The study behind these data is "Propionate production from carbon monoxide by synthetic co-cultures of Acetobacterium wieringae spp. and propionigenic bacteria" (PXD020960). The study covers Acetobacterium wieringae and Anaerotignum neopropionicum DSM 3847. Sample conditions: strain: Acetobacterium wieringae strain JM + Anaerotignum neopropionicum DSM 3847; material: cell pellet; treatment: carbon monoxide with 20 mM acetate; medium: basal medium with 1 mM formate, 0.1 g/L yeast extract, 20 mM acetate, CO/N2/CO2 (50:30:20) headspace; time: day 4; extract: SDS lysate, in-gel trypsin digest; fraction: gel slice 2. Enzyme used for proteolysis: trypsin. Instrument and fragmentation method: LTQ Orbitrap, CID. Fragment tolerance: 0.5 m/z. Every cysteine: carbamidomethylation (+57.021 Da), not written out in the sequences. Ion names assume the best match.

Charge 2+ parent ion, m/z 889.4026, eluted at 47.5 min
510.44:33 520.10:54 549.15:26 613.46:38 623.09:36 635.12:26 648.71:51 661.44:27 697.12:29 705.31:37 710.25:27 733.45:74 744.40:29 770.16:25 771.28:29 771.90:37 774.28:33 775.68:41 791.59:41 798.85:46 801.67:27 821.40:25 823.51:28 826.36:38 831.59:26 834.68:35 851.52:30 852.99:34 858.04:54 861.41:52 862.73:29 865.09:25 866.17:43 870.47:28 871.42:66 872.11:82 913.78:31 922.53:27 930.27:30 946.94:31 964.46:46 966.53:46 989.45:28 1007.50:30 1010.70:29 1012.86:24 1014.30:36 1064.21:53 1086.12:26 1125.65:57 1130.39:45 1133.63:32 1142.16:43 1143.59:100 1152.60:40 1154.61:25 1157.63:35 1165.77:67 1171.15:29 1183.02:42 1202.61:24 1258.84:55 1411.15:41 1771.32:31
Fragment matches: b4 520.10; y5 613.46; b5 635.12; y7 771.28; b8-H2O 989.45; b8 1007.50; y10 1143.59; b10 1165.77; y11 1258.84
Call: VCFLDPFQGTVM[Oxidation]ANY - 65%
Precursor neutral mass: 1776.791 Da